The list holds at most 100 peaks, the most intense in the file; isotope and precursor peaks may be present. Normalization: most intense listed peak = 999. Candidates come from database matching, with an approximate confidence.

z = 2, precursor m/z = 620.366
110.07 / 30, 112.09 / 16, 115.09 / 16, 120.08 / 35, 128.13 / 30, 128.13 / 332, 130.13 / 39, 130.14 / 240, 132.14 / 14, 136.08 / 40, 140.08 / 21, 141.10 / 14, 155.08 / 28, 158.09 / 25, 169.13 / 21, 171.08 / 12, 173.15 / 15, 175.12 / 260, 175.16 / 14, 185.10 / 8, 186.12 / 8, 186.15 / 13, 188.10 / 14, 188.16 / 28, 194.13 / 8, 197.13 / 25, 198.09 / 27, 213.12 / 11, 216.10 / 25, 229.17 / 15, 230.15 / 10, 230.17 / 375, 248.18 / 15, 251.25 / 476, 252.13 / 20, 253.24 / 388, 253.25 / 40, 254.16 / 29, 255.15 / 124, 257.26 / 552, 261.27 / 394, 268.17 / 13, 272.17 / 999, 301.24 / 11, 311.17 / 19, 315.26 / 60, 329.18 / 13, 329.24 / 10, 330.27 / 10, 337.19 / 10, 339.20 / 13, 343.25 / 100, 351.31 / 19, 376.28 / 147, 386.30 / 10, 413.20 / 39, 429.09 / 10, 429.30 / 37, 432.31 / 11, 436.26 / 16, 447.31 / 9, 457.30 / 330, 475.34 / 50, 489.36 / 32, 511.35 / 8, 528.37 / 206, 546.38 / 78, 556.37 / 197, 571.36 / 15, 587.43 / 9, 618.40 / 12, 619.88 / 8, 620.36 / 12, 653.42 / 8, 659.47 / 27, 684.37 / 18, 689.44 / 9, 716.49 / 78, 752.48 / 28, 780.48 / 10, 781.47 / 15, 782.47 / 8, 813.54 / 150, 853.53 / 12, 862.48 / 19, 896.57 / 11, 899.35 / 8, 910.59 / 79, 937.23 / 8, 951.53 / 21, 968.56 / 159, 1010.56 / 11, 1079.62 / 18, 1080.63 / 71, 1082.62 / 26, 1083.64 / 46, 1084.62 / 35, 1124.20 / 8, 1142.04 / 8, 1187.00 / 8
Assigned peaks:
175.12	y_1
272.17	y_2
684.37	y_6
343.25	b_1
457.30	b_2
556.37	b_3
653.42	b_4
752.48	b_5
853.53	b_6
968.56	b_7
158.09	y_1-17
254.16	y_2-18
255.15	y_2-17
951.53	b_7-17
315.26	a_1
429.30	a_2
528.37	a_3
169.13	VP-28 internal
197.13	VP internal
311.17	NVP internal
413.20	PVTD internal
112.09	R-17 immonium
230.17	tag ion
128.13	reporter
128.13	reporter
130.13	reporter
130.14	reporter
Sequence: (+229.16)-LNVPVTDPR
Conf.: 99%
Alternatives: -
PTMs: a TMT 6/10/11-plex tag on the N-terminus | Formula: C52[13C]4H95N14[15N]O16 | Calculated mass: 1238.7186 Da | Explained intensity: 52% | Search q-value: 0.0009 | From protein: Dynein regulatory complex subunit 2 (MGAL_10B079140, A0A8B6DBU9) | Protein's organism: Mytilus galloprovincialis | Measured neutral mass: 1238.717 Da | Order not fixed by the main ion series: none

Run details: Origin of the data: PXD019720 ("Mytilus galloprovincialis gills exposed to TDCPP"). Taxon: Mytilus galloprovincialis. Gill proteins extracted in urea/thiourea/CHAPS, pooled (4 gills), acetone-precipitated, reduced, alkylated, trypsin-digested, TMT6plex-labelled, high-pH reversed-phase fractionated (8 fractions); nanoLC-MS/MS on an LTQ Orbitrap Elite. Sample details: run type: fraction series; material: gills; mixed conditions: control, solvent control (acetone) and TDCPP 10 µg/L at 7 and 28 days; extract: high pH reversed-phase peptide fraction; fraction: fraction 5. Proteolysis was carried out with trypsin. These spectra were measured on LTQ Orbitrap Elite.